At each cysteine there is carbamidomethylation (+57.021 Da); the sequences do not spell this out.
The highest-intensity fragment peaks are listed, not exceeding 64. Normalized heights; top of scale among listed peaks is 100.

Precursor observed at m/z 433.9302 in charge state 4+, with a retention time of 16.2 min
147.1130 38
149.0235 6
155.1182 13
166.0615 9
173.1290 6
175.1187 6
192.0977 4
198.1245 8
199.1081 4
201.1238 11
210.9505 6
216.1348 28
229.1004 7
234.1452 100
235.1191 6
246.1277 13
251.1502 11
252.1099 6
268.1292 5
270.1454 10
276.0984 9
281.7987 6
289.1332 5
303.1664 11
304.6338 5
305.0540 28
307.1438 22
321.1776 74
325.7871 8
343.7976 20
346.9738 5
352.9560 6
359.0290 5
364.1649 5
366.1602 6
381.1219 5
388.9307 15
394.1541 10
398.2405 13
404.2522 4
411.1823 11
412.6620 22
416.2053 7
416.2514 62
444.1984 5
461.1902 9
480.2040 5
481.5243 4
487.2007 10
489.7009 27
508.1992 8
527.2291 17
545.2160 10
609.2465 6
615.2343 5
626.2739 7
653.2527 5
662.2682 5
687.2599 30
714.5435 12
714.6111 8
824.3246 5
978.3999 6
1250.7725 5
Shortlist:
  CLHNTEGPHCGYCK - firm
Modifications: only the fixed ones | Theoretical neutral mass: 1731.6916 Da | Cleavages seen: 10 of 13 | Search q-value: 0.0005 | Protein: Laminin subunit beta-2 (Lamb2, Q61292) | Residues: 1011-1024 | Neutral mass: 1731.692 Da | Residues the ladder does not order: C1-L2, N4-T5, G11-Y12
Peak labels:
* 147.1130 = y1+
* 687.2599 = y5+
* 489.7009 = y8++
* 307.1438 = y2+
* 412.6620 = y6++
* 527.2291 = y4+
* 246.1277 = a2+
* 411.1823 = b3+
* 487.2007 = y12+++
* 545.2160 = y9-H2O++
* 461.1902 = y7++
* 508.1992 = b4-NH3+
* 626.2739 = b5+
* 609.2465 = b5-NH3+
* 978.3999 = y8+
* 304.6338 = b5-H2O++
* 289.1332 = y2-H2O+
* 824.3246 = y6+
* 381.1219 = int(CGY)
* 653.2527 = y11-NH3++
* 615.2343 = int(PHCGY)

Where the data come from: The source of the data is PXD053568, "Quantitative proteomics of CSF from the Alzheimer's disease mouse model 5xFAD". Sample species: Mus musculus. Experimental condition: material: cerebrospinal fluid. Digestion was done with trypsin. Fragment spectra were generated by HCD and measured on Q Exactive HF.